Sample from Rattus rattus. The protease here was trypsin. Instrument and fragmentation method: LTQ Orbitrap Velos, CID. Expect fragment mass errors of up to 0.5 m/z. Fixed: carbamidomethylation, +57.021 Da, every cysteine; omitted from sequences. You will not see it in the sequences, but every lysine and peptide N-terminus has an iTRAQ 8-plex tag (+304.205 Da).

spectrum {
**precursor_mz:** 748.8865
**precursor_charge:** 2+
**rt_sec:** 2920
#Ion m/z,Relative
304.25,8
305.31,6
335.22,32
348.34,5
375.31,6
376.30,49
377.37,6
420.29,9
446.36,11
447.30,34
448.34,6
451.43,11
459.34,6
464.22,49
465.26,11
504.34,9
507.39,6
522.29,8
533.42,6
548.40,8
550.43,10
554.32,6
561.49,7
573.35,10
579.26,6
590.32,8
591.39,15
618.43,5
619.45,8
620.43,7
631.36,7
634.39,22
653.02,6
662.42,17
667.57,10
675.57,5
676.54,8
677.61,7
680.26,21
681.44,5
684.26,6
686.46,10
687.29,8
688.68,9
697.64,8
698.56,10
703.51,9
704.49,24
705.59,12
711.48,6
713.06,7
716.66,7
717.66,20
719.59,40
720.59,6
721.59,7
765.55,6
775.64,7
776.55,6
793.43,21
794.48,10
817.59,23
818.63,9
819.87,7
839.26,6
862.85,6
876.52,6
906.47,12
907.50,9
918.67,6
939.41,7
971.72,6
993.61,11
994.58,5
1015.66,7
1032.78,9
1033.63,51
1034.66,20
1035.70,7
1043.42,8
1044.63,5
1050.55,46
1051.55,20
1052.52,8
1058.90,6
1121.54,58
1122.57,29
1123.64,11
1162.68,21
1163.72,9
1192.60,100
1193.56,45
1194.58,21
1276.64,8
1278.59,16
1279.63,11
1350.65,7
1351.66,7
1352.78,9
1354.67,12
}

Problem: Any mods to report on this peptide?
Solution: No, none to report.

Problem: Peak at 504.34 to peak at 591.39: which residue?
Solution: For a gap of 87.05, the match is serine (S), with residue mass 87.03.

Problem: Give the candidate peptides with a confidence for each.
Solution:
1. AAGSLLTDECR (99%)

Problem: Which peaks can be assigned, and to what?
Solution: 335.22 is y2+ | 348.34 is a1+ | 376.30 is b1+ | 377.37 is b1+ iso1 | 447.30 is b2+ | 448.34 is b2+ iso1 | 464.22 is y3+ | 465.26 is y3+ iso1 | 504.34 is b3+ | 573.35 is b4-H2O+ | 579.26 is y4+ | 591.39 is b4+ | 680.26 is y5+ | 681.44 is y5+ iso1 | 686.46 is b5-H2O+ | 704.49 is b5+ | 705.59 is b5+ iso1 | 793.43 is y6+ | 794.48 is y6+ iso1 | 817.59 is b6+ | 818.63 is b6+ iso1 | 906.47 is y7+ | 918.67 is b7+ | 993.61 is y8+ | 994.58 is y8+ iso1 | 1015.66 is b8-H2O+ | 1033.63 is b8+ | 1034.66 is b8+ iso1 | 1050.55 is y9+ | 1051.55 is y9+ iso1 | 1121.54 is y10+ | 1122.57 is y10+ iso1 | 1162.68 is b9+ | 1163.72 is b9+ iso1

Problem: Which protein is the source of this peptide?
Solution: ADP-ribose glycohydrolase MACROD1 (Macrod1, Q8K4G6, Rattus norvegicus), residues 123 to 133.

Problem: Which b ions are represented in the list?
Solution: b1, b2, b3, b4, b5, b6, b7, b8 and b9.

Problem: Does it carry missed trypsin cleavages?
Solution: Zero missed sites.